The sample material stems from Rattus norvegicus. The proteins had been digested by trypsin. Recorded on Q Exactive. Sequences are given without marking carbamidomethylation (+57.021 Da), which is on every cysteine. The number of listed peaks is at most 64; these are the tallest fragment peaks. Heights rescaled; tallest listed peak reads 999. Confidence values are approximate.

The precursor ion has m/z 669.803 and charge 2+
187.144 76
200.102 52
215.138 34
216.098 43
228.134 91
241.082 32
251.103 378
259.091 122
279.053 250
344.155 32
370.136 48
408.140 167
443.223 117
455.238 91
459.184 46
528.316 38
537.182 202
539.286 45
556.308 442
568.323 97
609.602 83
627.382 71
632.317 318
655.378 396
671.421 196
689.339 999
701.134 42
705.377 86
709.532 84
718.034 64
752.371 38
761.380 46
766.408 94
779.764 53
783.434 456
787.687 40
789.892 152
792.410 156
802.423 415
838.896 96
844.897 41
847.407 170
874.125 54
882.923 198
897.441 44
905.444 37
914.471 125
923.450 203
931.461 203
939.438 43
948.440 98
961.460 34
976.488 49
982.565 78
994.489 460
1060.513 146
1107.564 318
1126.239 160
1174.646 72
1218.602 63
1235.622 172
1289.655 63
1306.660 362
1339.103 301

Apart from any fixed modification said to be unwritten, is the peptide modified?
No modifications to list.

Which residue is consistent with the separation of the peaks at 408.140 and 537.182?
The gap amounts to 129.042; the matching residue is glutamate (E) at residue mass 129.043.

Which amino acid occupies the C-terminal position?
R, arginine.

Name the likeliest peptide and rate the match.
DYEEIGPSICR
Match confidence: 99%
Not ruled out: none

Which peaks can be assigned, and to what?
- a2, 251.103
- b3, 408.140
- b4, 537.182
- y5, 632.317
- y6, 689.339
- y7, 802.423
- y8, 931.461
- y9, 1060.513
Likely also present: KENALVQMADGSQAQLAMSHLNGHK, 4+, precursor 670.33. Ions: b4 443.223, y4 455.238, b5 556.308, y5 568.323, b6 655.378, y6 705.377, b7 783.434, y7 792.410, b8 914.471, y8 923.450, y9 994.489, y10 1107.564, y11 1235.622, y12 1306.660